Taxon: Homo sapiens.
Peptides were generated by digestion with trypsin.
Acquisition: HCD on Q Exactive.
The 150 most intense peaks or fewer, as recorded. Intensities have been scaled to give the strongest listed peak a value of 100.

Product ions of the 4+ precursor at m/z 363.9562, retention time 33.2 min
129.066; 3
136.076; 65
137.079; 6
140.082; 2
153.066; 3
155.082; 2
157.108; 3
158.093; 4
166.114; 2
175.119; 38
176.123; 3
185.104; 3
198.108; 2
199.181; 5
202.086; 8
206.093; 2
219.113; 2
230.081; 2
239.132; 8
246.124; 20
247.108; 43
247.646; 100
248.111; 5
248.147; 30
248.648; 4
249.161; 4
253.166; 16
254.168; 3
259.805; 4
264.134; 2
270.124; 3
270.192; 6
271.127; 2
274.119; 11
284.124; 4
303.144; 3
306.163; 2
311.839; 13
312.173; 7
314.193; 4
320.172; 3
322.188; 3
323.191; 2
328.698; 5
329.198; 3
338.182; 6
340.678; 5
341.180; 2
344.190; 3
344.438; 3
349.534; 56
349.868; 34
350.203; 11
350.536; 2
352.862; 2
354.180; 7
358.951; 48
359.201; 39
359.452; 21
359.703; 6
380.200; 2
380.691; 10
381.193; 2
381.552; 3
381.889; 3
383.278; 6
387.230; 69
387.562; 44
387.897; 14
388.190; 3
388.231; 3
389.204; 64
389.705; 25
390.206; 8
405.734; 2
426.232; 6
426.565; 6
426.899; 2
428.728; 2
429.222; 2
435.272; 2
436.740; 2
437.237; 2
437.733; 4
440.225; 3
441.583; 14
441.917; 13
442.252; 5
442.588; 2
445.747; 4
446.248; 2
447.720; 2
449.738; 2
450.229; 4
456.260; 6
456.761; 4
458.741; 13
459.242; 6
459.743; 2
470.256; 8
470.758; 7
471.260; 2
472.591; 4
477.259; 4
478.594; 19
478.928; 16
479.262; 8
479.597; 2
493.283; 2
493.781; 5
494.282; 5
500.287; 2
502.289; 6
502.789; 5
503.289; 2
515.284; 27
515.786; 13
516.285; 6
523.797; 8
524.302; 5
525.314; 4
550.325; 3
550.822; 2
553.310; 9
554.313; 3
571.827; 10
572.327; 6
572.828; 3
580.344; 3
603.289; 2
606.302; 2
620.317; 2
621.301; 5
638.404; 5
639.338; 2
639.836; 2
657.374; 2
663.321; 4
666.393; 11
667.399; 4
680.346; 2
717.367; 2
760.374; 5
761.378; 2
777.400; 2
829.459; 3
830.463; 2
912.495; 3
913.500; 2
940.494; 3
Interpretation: SPAHSISPLLQFR 0.90
Calculated mass: 1451.7885 Da
Stretches of unproven order: S1-S7
Fragment matches:
b8++: 389.204
y1: 175.119
b8++ isotope: 389.705
b8++ 2nd isotope: 390.206
b10++: 502.289
b7++: 340.678
b10++ isotope: 502.789
y1-NH3: 158.093
b9++: 445.747
y2: 322.188
y1 isotope: 176.123
b8-H2O++: 380.200
b8: 777.400
b9++ isotope: 446.248
b7++ isotope: 341.180
b9-H2O++: 436.740
b10++ 2nd isotope: 503.289
b9-H2O++ isotope: 437.237
b10-H2O++: 493.283
int(PAH): 306.163
b7: 680.346